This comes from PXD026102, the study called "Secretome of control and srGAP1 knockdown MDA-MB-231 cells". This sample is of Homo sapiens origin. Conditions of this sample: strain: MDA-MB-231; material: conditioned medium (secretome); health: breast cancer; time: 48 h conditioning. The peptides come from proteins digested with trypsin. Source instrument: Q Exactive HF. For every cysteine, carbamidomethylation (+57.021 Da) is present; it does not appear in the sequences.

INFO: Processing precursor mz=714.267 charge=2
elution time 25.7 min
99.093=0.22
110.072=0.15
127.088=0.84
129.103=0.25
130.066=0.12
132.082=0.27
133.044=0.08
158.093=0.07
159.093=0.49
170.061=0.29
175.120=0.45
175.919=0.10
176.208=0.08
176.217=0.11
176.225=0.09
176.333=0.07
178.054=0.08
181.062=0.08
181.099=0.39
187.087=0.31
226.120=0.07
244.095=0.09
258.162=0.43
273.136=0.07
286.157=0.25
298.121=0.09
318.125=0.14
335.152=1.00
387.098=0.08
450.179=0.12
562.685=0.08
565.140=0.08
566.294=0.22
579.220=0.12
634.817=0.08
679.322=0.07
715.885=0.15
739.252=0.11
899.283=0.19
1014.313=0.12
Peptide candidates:
* VWQDCCEDCR	0.98
Cleavages seen: 8 of 9
From protein: Peroxidasin homolog (PXDN, Q92626)
Neutral mass: 1426.519 Da
Fragment assignments: 133.044 immonium C(cam), 158.093 y1-NH3, 159.093 immonium W, 175.120 y1, 244.095 internal-QD, 258.162 a2, 286.157 b2, 318.125 y2-NH3, 335.152 y2, 450.179 y3, 562.685 y8-H2O++, 565.140 internal-DCCE, 579.220 y4, 739.252 y5, 899.283 y6, 1014.313 y7